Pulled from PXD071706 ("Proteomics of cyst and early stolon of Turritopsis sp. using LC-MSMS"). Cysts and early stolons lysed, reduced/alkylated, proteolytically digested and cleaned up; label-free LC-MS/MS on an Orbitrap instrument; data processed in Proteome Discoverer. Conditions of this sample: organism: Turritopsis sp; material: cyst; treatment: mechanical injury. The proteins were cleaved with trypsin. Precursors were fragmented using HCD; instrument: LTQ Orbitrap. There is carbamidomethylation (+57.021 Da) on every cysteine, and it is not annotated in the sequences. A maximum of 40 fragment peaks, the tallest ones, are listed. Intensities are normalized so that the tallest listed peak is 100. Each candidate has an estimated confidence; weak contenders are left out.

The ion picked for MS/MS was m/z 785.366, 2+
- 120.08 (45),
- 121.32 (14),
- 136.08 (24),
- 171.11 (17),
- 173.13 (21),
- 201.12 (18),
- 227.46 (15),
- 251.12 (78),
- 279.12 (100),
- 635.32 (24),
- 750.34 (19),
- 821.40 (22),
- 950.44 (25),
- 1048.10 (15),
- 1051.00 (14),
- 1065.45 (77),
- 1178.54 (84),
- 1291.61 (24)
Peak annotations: 635.32: y5 | 750.34: y6 | 821.40: y7 | 950.44: y8 | 1065.45: y9 | 1178.54: y10 | 1291.61: y11 | 279.12: b2 | 251.12: a2 | 173.13: int LS-CO | 201.12: int LS | 120.08: immonium F
Proposed peptide: MFILDEADEMLSR, very strong, 99%
Backbone bonds with an ion: 7 of 12
Neutral mass: 1568.717 Da
Order taken from the database: M1-F2, E9-R13